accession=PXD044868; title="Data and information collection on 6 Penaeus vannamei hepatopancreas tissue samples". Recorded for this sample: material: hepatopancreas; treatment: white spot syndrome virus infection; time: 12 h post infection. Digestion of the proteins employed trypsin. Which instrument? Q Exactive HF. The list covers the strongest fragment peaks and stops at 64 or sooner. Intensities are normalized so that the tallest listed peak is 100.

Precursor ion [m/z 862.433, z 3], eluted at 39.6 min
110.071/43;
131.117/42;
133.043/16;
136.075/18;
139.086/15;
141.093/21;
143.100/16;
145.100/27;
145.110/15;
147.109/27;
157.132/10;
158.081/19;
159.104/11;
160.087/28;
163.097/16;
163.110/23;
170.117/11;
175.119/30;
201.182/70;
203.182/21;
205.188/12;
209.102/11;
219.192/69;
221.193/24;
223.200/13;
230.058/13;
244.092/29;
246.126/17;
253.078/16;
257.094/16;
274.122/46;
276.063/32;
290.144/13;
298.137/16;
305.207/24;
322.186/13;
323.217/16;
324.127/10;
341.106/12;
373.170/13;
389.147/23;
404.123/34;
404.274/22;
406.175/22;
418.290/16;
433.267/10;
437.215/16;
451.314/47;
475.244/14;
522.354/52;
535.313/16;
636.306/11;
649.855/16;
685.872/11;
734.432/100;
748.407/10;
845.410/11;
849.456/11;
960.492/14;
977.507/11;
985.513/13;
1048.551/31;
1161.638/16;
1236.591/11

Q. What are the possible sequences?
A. IC(cam)DQVSDAVLDAHLAQDPDAK(itraq8) - 99%

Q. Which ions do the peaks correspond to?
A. 110.071: immonium H; 133.043: immonium C(cam); 246.126: a2; 274.122: b2; 322.186: int(AHL); 324.127: int(DAH); 373.170: int(VSDA); 389.147: b3; 404.123: int(C(cam)DQ); 437.215: int(LDAH); 451.314: y1; 522.354: y2; 649.855: y9(2+); 734.432: y4; 849.456: y5; 960.492: y6-NH3; 977.507: y6; 985.513: y16(2+); 1048.551: y7; 1161.638: y8; 1236.591: y20(2+)

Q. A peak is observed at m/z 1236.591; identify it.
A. m/z 1236.591 corresponds to y20(2+), i.e. the last 20 residues (CDQVSDAVLDAHLAQDPDAK), charge 2+.

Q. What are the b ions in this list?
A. b2 and b3.